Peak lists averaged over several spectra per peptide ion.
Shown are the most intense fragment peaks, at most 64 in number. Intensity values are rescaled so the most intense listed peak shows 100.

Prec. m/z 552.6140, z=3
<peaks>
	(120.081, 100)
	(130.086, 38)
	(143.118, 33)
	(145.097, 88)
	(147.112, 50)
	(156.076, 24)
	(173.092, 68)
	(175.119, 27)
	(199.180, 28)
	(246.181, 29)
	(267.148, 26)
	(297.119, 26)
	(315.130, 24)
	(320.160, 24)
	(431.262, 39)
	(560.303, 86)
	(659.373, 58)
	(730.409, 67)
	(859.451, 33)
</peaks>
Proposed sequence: TAFFTTGAEAVENAVK
Confidence: confident, 99%
Chemical formula: C74H114N18O25 | Theoretical neutral mass: 1654.8203 Da | Explained intensity: 84% | Bonds covered: 9 of 15 | Protein match: 4-aminobutyrate aminotransferase PuuE (puuE, P50457) | Position in protein: 104-119
Peak labels: y1 (147.112) | y2 (246.181) | y4 (431.262) | y5 (560.303) | y6 (659.373) | y7 (730.409) | y8 (859.451) | b2 (173.092) | b3 (320.160) | y1-NH3 (130.086) | a2 (145.097) | int ENA-H2O (297.119) | int ENA (315.130) | F immonium (120.081)

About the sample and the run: Source organism: Escherichia coli. The peptide ions were fragmented by HCD.